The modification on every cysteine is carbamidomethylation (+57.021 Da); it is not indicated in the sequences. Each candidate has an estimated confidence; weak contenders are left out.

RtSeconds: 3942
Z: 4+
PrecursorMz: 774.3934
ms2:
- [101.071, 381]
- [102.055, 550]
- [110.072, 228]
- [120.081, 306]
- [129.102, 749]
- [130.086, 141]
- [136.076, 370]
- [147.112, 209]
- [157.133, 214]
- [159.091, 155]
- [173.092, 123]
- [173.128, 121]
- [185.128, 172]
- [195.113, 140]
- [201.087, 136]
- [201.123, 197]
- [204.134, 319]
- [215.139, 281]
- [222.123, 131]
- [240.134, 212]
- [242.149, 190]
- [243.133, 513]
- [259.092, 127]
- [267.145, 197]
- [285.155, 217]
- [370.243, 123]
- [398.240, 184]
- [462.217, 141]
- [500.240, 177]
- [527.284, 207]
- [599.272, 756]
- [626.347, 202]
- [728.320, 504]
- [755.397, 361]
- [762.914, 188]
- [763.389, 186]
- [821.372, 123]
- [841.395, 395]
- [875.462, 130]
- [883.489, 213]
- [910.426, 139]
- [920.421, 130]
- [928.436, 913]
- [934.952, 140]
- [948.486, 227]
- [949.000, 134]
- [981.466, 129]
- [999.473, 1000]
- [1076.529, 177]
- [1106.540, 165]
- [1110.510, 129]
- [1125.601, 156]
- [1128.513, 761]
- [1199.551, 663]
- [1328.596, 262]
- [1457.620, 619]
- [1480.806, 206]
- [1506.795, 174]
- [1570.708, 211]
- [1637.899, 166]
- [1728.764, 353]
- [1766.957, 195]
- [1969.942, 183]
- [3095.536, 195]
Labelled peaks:
- y1+, 147.112
- y2+, 204.134
- y4+, 462.217
- y5+, 599.272
- y6+, 728.320
- y7+, 841.395
- y8+, 928.436
- y9+, 999.473
- y9++, 500.240
- y10+, 1128.513
- y11+, 1199.551
- y12+, 1328.596
- y13+, 1457.620
- y14+, 1570.708
- y15++, 821.372
- y16+, 1728.764
- y18+, 1969.942
- y20++, 1106.540
- b2+, 285.155
- b3+, 398.240
- b4+, 527.284
- b5+, 626.347
- b6+, 755.397
- b7+, 883.489
- b9+, 1125.601
- b13++, 762.914
- b14+, 1637.899
- b15+, 1766.957
- b16++, 948.486
- y1-NH3+, 130.086
- y8-H2O+, 910.426
- y9-H2O+, 981.466
- y10-H2O+, 1110.510
- y17-NH3++, 920.421
- b2-H2O+, 267.145
- b13-H2O+, 1506.795
- b15-NH3++, 875.462
- a1+, 129.102
- a3+, 370.243
- internal AL-CO, 157.133
- internal EA-CO, 173.092
- internal SL-CO, 173.128
- internal AL, 185.128
- internal EA, 201.087
- internal SL, 201.123
- internal LE-CO, 215.139
- internal QL, 242.149
- internal LE, 243.133
- internal EE, 259.092
- Q immonium, 101.071
- E immonium, 102.055
- H immonium, 110.072
Proposed sequence: (+27.99)-KQLEVEKLELQSALEEAEASLEHEEGK (90%)
Modified residues: formylation on the N-terminus
Elemental formula: C132H216N34O51
Explained intensity: 87%
Backbone bonds with an ion: 22 of 26
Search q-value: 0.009
Source protein: Myosin-6 (Myh6, Q02566)
Species: Mus musculus
Neutral mass: 3093.544 Da

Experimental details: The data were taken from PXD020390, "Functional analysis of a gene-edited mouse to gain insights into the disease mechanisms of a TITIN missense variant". The analysed material came from Mus musculus. Recorded for this sample: material: heart. The protease used was trypsin. Spectra were acquired on Q Exactive.